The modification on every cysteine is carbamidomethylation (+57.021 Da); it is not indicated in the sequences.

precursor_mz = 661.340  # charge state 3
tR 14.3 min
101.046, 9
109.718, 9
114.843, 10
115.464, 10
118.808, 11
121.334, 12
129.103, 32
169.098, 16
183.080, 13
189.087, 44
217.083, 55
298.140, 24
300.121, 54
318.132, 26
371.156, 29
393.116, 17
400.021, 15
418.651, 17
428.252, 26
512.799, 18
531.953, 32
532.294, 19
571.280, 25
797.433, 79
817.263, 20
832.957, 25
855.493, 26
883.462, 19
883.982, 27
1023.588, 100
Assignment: SETAPAETATPAPVEKSPAK (90%)
Calculated mass: 1981.0004 Da | Explained intensity: 65% | From protein: Histone H1.5 (H1-5, P16401) | Precursor neutral mass: 1980.998 Da | Order not shown by the fragments: S1-E2, P5-T10, P11-A12, P13-K20
Fragment ions: 129.103 -> y1-H2O | 169.098 -> int AP | 189.087 -> a2 | 217.083 -> b2 | 298.140 -> int PAE | 300.121 -> b3-H2O | 318.132 -> b3 | 371.156 -> b4-H2O | 428.252 -> y8++ | 797.433 -> y16++ | 832.957 -> y17++ | 855.493 -> y8 | 1023.588 -> y10

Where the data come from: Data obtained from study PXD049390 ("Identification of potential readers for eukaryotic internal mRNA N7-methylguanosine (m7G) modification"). The sample material stems from Homo sapiens. Sample details: strain: HepG2; material: cell lysate; extract: biotinylated RNA probe streptavidin pull-down; fraction: gel band 06. Protein digestion was performed with trypsin. MS instrument: Orbitrap Fusion Lumos.